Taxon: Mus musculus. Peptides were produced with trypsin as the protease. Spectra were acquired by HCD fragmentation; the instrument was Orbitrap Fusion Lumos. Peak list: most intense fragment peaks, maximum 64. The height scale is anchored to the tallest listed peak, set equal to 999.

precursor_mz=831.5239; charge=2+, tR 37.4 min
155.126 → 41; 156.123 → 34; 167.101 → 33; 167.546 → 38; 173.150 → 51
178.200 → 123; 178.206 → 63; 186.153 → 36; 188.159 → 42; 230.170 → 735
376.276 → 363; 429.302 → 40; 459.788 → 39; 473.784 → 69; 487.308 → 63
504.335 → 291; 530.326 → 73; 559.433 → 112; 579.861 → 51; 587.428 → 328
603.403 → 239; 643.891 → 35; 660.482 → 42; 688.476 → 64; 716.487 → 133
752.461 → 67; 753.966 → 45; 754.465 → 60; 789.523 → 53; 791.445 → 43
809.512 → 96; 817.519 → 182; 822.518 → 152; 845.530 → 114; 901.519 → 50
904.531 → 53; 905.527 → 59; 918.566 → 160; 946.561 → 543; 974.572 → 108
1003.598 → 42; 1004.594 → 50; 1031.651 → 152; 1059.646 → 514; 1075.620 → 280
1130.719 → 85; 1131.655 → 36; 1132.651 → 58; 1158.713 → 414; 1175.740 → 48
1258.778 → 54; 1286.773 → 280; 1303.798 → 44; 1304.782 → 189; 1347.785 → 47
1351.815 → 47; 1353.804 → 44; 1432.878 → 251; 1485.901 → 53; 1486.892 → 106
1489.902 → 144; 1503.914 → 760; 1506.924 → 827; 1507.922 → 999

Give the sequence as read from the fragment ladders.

In neutral form, the 2+ precursor at m/z 831.5239 has a mass of 1661.033 Da.

y series | from C-terminus | start H2O + H+ (19.018):
y1 376.276: +357.258 = K(+229.16)
y2 504.335: +128.059 = Q
y3 603.403: +99.068 = V
y4 716.487: +113.084 = L/I
y5 845.530: +129.043 = E
y6 974.572: +129.042 = E
y7 1075.620: +101.048 = T
End of the y ladder to MH+: 586.42 = K(+229.16) with the terminal +229.16

Reading the b ions from the N-terminus, with a proton (1.007) as the start:
b1 587.428: +586.421 = K(+229.16) with the terminal +229.16
b2 688.476: +101.048 = T
b3 817.519: +129.043 = E
b4 946.561: +129.042 = E
b5 1059.646: +113.085 = L/I
b6 1158.713: +99.067 = V
b7 1286.773: +128.060 = Q
Going from the last b ion to the whole peptide (MH+ minus water): 357.26 = K(+229.16)

(+229.16)-K(+229.16)TEEIVQK(+229.16) matches; calculated mass 1661.033 Da. Telling L from I takes more than these masses.

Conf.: 0.99
Peak labels: 230.170 = intact tag; 946.561 = b4; 1059.646 = b5; 1158.713 = b6; 376.276 = y1; 587.428 = b1; 504.335 = y2; 1075.620 = y7; 1286.773 = b7; 603.403 = y3; 817.519 = b3; 918.566 = a4; 822.518 = p-18^2; 1031.651 = a5; 716.487 = y4; 845.530 = y5; 559.433 = a1; 974.572 = y6; 1130.719 = a6; 530.326 = b5^2; 473.784 = b4^2; 688.476 = b2; 487.308 = y2-17; 1258.778 = a7; 789.523 = a3; 579.861 = b6^2; 660.482 = a2; 643.891 = b7^2